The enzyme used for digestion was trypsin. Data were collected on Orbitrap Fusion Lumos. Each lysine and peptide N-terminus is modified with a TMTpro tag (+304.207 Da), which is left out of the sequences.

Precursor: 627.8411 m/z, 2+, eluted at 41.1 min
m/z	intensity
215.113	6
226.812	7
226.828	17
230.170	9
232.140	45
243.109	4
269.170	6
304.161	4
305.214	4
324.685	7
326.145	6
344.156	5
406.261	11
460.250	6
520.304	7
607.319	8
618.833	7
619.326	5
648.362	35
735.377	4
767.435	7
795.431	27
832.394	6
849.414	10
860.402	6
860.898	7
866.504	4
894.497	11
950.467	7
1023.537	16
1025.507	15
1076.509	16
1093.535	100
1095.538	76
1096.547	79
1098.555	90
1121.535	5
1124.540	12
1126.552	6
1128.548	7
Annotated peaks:
232.14,y2 +GR
460.25,y4 +VE
607.32,y5 +F
304.16,y5^2
735.38,y6 +Q
849.41,y7 +N
406.26,b1 +T
520.30,b2 +N
648.36,b3 +Q
795.43,b4 +F
894.50,b5 +V
1023.54,b6 +E
215.11,y2-17
344.16,y3-17
832.39,y7-17
767.44,a4
866.50,a5
618.83,prec-18^2
619.33,prec-17^2
305.21,whole tag
Sequence: TNQFVEGR
Reliability: 99%
PTMs: only the fixed ones | Formula: C48[13C]7H88N14[15N]2O17 | Mass error: -1.0 ppm | Bond coverage: 6 of 7 | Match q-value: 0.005 | Peptide ends: one end was not made by the enzyme